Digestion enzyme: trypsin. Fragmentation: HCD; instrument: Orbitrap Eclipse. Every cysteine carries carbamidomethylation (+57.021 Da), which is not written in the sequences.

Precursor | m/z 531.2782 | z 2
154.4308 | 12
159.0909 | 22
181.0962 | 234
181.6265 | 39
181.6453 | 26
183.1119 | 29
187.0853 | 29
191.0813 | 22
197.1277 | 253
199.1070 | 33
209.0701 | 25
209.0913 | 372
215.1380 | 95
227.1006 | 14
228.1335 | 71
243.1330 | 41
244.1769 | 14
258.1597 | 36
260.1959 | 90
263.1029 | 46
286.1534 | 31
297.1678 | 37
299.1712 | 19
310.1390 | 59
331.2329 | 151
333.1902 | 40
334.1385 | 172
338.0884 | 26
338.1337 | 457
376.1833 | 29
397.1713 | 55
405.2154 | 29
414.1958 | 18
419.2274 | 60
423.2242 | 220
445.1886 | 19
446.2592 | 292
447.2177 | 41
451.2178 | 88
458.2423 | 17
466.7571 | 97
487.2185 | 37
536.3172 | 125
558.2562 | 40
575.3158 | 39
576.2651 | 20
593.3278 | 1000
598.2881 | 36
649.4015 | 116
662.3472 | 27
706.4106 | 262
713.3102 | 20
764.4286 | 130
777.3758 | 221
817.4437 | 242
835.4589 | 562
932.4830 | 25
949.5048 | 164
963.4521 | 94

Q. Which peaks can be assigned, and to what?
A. 593.3278 y5 | 835.4589 y7 | 338.1337 b3-H2O | 209.0913 b2-H2O | 446.2592 y4 | 706.4106 y6 | 817.4437 y7-H2O | 334.1385 int. FDA | 331.2329 y3 | 466.7571 y8++ | 215.1380 int. EI-CO | 260.1959 y2 | 451.2178 b4-H2O | 263.1029 int. FD | 243.1330 int. EI | 575.3158 y5-H2O | 297.1678 y5++ | 598.2881 b5-H2O | 199.1070 a2 | 376.1833 int. IFD | 713.3102 b6-H2O | 458.2423 y8-NH3++ | 227.1006 b2

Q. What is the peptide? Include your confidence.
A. EPEIFDAIK (secure)